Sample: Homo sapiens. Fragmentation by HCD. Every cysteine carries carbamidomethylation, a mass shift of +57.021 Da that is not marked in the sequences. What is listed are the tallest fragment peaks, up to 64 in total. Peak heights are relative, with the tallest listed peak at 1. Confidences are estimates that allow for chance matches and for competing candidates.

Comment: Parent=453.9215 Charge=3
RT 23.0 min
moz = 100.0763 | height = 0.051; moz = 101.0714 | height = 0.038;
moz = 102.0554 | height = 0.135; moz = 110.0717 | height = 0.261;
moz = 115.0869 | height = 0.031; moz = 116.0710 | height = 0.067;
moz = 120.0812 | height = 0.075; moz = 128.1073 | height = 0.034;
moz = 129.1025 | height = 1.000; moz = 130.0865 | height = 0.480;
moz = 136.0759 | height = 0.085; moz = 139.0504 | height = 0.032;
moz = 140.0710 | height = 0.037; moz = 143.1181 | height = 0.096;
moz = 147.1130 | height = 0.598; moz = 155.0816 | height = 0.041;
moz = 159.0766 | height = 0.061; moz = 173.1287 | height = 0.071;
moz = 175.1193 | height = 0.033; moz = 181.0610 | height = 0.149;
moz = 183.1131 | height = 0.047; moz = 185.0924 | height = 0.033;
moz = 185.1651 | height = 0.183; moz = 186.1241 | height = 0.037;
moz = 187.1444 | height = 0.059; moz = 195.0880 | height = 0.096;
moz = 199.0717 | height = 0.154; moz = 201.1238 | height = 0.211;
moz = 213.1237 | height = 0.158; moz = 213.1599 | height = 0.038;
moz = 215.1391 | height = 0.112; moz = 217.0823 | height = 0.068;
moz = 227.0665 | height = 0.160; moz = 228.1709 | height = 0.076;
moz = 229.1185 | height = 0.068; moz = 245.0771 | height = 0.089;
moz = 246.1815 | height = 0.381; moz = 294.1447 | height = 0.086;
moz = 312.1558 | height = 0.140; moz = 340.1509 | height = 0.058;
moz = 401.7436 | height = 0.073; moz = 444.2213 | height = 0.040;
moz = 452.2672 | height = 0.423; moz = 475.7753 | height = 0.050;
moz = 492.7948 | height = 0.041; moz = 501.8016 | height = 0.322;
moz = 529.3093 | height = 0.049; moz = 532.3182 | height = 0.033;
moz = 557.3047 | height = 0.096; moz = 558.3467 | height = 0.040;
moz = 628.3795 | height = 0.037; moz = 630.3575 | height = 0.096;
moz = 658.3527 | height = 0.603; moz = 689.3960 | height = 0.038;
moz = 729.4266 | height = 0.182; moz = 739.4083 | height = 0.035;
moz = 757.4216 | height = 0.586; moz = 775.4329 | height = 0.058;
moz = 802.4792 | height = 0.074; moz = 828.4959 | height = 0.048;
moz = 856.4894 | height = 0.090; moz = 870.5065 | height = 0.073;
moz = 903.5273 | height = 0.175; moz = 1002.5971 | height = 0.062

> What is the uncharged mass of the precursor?
The expression (m/z − 1.00728) × 3 evaluates to 1358.743 Da.

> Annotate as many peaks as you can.
147.11	y1 +K
246.18	y2 +V
689.40	y6
802.48	y7 +L
401.74	y7(2+)
903.53	y8 +T
452.27	y8(2+)
1002.60	y9 +V
501.80	y9(2+)
558.35	y10(2+) +I
245.08	b2 +ED
129.10	y1-H2O
130.09	y1-NH3
228.17	y2-H2O
492.79	y9-H2O(2+)
227.07	b2-H2O
340.15	b3-H2O
102.06	a1
217.08	a2
444.22	internal RTGE

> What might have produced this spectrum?
EDIVTLRTGEVK, 99%

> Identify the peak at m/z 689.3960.
m/z 689.3960 is identified as y6, representing the last 6 residues (RTGEVK), charge 1+.